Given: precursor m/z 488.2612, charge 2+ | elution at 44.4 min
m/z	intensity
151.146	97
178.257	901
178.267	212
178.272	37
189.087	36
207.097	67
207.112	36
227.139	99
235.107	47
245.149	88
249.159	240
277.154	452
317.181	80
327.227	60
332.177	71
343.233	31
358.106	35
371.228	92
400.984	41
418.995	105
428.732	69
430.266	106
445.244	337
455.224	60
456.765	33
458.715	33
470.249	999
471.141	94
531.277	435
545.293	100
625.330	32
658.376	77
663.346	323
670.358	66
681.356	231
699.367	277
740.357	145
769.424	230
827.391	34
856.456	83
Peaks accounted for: 207.097 y2 +ST; 531.277 y5 +PQV; 699.367 y7 +PA; 277.154 b2 +IY; 445.244 b4 +PA; 670.358 b6 +PQ; 769.424 b7 +V; 856.456 b8 +S; 189.087 y2-H2O; 681.356 y7-H2O; 249.159 a2
Interpretation: IYPAPQVST
P(correct): 0.99
Modifications: none | Formula: C45H70N10O14 | Error: +0.6 ppm | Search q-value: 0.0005 | Neutral mass: 974.508 Da | Stretches of unproven order: I1-Y2, P3-A4, P5-Q6

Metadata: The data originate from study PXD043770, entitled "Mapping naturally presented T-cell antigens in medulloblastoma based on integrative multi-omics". The sample is from Homo sapiens. Recorded for this sample: material: brain tumor tissue; clinical group: medulloblastoma; extract: HLA class I immunoprecipitation (W6/32). Protease digestion: not performed. Instrument used: Orbitrap Fusion Lumos. Fragmentation used: CID.